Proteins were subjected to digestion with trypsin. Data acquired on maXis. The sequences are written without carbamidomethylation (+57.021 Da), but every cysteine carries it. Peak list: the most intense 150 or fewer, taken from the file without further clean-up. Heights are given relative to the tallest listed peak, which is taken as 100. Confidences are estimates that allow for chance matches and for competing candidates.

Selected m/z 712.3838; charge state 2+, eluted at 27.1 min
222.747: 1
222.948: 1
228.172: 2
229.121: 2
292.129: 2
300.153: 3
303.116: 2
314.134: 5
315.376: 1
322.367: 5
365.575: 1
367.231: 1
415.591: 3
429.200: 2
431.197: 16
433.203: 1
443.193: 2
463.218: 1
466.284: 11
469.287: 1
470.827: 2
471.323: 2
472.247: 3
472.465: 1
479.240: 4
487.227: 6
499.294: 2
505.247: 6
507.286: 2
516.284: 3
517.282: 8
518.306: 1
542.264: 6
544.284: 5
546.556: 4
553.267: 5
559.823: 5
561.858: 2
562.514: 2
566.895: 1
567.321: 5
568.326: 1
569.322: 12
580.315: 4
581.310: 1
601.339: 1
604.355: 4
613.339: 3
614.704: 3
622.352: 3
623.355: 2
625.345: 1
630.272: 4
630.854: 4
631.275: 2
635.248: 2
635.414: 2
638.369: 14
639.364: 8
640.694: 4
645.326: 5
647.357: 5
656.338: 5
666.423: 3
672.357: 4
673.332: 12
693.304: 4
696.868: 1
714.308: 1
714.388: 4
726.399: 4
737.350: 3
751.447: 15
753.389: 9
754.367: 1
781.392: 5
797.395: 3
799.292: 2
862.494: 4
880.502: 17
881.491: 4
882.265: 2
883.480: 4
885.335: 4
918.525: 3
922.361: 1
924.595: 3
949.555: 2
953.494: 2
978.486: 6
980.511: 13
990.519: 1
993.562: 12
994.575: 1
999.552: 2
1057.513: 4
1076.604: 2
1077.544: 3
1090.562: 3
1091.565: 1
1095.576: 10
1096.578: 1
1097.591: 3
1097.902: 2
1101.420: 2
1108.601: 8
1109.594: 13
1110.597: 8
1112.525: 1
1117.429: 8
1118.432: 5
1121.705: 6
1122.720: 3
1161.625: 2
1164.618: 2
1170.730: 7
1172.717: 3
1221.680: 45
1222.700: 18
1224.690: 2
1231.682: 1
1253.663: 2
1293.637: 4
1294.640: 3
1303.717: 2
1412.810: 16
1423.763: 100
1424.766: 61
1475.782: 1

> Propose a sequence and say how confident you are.
MALDIEIATYRK (prob. 0.99)

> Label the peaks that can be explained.
ion	m/z
b4	431.197
y3	466.284
a5	516.284
b5	544.284
y4	567.321
y4 iso1	568.326
y5	638.369
a6	645.326
b6	673.332
y6	751.447
y7-18	862.494
y7	880.502
y8	993.562
y9	1108.601
y10	1221.680
precursor	1423.763
precursor iso1	1424.766

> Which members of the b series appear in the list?
b4, b5 and b6.

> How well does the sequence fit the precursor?
From the calculated m/z, 712.3843, an error of -0.7 ppm follows.

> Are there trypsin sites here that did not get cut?
1, on the C-terminal side of R11.